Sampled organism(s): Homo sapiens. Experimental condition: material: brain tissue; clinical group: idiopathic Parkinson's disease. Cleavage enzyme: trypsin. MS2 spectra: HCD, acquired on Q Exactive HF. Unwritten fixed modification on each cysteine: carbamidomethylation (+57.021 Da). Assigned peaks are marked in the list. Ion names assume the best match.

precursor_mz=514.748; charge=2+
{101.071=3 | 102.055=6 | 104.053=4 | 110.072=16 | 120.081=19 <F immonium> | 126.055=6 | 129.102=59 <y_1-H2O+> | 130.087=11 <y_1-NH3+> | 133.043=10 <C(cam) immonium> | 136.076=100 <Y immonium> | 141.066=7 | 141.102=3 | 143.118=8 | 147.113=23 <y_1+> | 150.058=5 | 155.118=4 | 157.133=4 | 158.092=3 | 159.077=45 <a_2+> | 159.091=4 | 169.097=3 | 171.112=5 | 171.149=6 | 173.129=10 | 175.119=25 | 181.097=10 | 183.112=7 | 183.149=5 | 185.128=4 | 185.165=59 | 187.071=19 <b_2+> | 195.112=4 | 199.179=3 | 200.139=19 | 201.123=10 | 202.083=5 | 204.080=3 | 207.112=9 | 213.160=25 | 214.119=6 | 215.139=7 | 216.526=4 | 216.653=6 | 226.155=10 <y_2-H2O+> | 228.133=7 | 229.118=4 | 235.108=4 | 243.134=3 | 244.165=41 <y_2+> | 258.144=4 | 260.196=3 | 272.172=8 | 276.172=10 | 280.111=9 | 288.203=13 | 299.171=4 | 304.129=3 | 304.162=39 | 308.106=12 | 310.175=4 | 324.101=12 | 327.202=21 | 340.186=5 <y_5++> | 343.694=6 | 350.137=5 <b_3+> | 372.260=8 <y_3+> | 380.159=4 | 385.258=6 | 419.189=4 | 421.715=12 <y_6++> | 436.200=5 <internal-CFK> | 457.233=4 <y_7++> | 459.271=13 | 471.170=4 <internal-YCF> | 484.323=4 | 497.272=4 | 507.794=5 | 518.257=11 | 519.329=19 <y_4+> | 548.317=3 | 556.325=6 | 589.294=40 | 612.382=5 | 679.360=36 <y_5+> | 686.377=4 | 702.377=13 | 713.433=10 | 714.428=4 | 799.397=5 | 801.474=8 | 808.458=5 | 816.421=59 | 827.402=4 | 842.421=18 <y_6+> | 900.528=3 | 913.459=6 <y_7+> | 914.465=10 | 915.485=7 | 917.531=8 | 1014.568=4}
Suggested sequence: DAYCFKPK (secure)
Modifications: only the fixed ones | Chemical formula: C47H69N11O13S | Calculated monoisotopic mass: 1027.4797 Da | Share of listed intensity explained: 39% | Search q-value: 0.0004 | Protein match: Versican core protein (VCAN, P13611) | Protein positions: 342-349 | Organism: Homo sapiens | Termini: one end was not made by the enzyme | Residues the ladder does not order: none